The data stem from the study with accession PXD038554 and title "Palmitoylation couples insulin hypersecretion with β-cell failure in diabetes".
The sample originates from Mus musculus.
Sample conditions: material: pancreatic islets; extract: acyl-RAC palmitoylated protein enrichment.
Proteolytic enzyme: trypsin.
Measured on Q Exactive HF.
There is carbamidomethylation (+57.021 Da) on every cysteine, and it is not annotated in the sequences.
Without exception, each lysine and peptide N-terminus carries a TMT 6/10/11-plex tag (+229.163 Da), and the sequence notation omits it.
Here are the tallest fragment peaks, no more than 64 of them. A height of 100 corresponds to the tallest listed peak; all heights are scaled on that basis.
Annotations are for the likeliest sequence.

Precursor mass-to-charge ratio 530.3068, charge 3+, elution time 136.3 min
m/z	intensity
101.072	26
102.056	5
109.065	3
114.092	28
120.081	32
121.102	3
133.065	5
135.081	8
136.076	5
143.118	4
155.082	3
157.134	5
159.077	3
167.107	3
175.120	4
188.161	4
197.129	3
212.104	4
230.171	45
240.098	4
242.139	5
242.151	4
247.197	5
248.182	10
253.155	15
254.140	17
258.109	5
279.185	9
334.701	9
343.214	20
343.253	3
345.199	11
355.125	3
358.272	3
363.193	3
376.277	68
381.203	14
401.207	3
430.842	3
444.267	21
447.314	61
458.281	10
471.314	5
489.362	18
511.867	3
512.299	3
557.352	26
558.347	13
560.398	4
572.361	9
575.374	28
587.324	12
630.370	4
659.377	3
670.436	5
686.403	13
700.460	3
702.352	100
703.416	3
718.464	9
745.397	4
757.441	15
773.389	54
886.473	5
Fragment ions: y1+ (376.277), y2+ (447.314), y3+ (575.374), b1+ (345.199), b2+ (458.281), b3+ (587.324), b4+ (702.352), b5+ (773.389), b6+ (886.473), y3-NH3+ (558.347), y4-NH3+ (686.403), a5+ (745.397), internal LQ (242.151), immonium Q (101.072), immonium E (102.056), whole tag (230.171)
Interpretation: DLEDALQQAK
Confidence: secure, 99%
Other contenders: n/a
PTMs: only the fixed ones | Elemental formula: C63[13C]8H119N15[15N]2O23 | Theoretical neutral mass: 1587.8874 Da | Error: +7.0 ppm | Matched intensity: 55% | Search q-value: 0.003 | Protein: Keratin, type II cytoskeletal 1 (KRT1, P04264) | Protein's organism: Homo sapiens | Precursor neutral mass: 1587.899 Da | Order taken from the database: none